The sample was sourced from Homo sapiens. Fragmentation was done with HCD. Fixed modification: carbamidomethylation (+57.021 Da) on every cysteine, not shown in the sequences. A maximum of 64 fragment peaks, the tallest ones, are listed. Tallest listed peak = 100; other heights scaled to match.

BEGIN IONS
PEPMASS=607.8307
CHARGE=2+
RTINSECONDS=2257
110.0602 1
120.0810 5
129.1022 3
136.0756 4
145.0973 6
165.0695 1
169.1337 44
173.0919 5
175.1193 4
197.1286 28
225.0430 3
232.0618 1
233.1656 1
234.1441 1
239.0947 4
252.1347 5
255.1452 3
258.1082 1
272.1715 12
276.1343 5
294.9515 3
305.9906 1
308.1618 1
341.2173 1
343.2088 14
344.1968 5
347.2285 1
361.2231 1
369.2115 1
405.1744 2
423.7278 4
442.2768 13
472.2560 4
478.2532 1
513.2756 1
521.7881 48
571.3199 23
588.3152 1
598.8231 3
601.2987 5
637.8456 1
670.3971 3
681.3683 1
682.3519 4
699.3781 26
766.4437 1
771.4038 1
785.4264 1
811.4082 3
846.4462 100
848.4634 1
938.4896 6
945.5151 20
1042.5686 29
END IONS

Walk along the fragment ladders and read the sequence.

The neutral mass of the precursor (m/z 607.8307, 2+) is 1213.647 Da.

Stepping through the y ions from the C-terminus, beginning from water plus a proton (19.018):
y1 175.1193: +156.1015 = R
y2 272.1715: +97.0522 = P
y3 343.2088: +71.0373 = A
y4 442.2768: +99.0680 = V
y5 571.3199: +129.0431 = E
y6 699.3781: +128.0582 = Q
y7 846.4462: +147.0681 = F
y8 945.5151: +99.0689 = V
y9 1042.5686: +97.0535 = P
Taking the last y ion from MH+ leaves 172.09 = maybe A + T; order not shown

Start at 1.007 (a proton) and follow the b series from the N-terminus:
b2 173.0919: +172.0846 = maybe A + T; order not shown
b4 369.2115: +196.1196 = maybe P + V; order not shown

From these steps alone: [gap 172.0846]PVFQEVAPR.

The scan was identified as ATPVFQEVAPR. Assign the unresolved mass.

172.0846: AT, 172.085 by calculation
Whole peptide: calculated 1213.646 Da, measured 1213.647.

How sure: high
Matched peaks: 175.1193 -> y1; 272.1715 -> y2; 343.2088 -> y3; 442.2768 -> y4; 571.3199 -> y5; 699.3781 -> y6; 846.4462 -> y7; 423.7278 -> y7²⁺; 945.5151 -> y8; 1042.5686 -> y9; 521.7881 -> y9²⁺; 173.0919 -> b2; 369.2115 -> b4; 255.1452 -> y2-NH3; 681.3683 -> y6-H2O; 682.3519 -> y6-NH3; 513.2756 -> y9-NH3²⁺; 252.1347 -> b3-H2O; 145.0973 -> a2; 341.2173 -> a4; 598.8231 -> p-H2O²⁺; 169.1337 -> internal PV-CO; 197.1286 -> internal PV; 258.1082 -> internal QE; 276.1343 -> internal FQ; 344.1968 -> internal PVF; 405.1744 -> internal FQE; 472.2560 -> internal PVFQ; 601.2987 -> internal PVFQE; 120.0810 -> Imm-F